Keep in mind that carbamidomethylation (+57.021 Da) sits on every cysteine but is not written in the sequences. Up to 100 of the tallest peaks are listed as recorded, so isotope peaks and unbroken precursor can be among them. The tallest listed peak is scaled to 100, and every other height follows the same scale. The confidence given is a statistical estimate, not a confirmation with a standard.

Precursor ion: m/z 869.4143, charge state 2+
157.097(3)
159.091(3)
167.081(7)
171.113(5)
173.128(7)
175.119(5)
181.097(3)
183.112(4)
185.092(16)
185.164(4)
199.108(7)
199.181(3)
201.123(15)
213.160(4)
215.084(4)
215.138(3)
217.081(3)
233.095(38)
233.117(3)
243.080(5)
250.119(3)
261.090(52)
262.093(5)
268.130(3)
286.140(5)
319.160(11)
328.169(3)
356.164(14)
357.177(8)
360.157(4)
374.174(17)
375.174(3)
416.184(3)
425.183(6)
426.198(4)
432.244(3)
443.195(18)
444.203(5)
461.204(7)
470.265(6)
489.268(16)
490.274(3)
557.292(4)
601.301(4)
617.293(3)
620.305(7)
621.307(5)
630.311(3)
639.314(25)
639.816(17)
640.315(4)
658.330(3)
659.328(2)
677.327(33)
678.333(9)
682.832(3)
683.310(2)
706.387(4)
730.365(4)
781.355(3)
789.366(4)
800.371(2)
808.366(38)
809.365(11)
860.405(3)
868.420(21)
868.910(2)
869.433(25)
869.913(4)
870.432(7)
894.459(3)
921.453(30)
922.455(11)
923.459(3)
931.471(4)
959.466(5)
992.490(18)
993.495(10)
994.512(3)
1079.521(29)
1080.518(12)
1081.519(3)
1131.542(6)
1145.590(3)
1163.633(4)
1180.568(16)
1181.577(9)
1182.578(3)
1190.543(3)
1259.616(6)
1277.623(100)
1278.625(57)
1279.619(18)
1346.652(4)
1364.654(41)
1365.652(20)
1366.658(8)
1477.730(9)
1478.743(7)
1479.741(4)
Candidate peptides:
#1 EMLSPTSAIMGMGLGDK (confidence 99%)
PTMs: none; Chemical formula: C72H124N18O25S3; Calculated monoisotopic mass: 1736.8147 Da; Explained intensity: 83%; Source protein: Dihydroxy-acid dehydratase (ilvD, O67009); Location: 444-460; Taxon: Aquifex aeolicus; Order not fixed by the main ion series: E1-M2, G15-K17
Explained peaks: int. SP-CO (157.097); int. SP-H2O (167.081); int. GL (171.113); int. LS-CO (173.128); int. PT-H2O (181.097); int. LS-H2O (183.112); int. SP (185.092); int. PT (199.108); int. LS (201.123); a2 (233.095); b2-H2O (243.080); b2 (261.090); b2 M+1 (262.093); int. SPT-H2O (268.130); int. SPT (286.140); y3 (319.160); b3-H2O (356.164); int. PTSA (357.177); b3 (374.174); b3 M+1 (375.174); y4 (432.244); b4-H2O (443.195); b4-H2O M+1 (444.203); b4 (461.204); y5 (489.268); y5 M+1 (490.274); int. PTSAIM (601.301); y6 (620.305); y6 M+1 (621.307); y13-H2O++ (630.311); y13++ (639.314); y13++ M+1 (639.816); y13++ M+2 (640.315); y7 (677.327); y7 M+1 (678.333); y14++ (682.832); y15-H2O++ (730.365); y8 (808.366); y8 M+1 (809.365); prec-H2O++ (860.405); y9 (921.453); y9 M+1 (922.455); y9 M+2 (923.459); y10 (992.490); y10 M+1 (993.495); y11 (1079.521); y11 M+1 (1080.518); y11 M+2 (1081.519); y12 (1180.568); y12 M+1 (1181.577); y12 M+2 (1182.578); y13-H2O (1259.616); y13 (1277.623); y13 M+1 (1278.625); y13 M+2 (1279.619); y14-H2O (1346.652); y14 (1364.654); y14 M+1 (1365.652); y14 M+2 (1366.658); y15 (1477.730); y15 M+1 (1478.743); y15 M+2 (1479.741)

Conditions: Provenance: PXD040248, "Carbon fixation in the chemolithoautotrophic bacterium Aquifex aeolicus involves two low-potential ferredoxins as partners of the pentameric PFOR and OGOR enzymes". Material from Aquifex aeolicus was analysed. Recorded for this sample: strain: VF5; material: cells; medium: SME mineral medium with thiosulfate under H2/CO2; time: late exponential phase; extract: total protein extract (5% SDS), S-Trap digestion. The digestion used trypsin. Mass spectrometer: Q Exactive. Fragmentation method: HCD.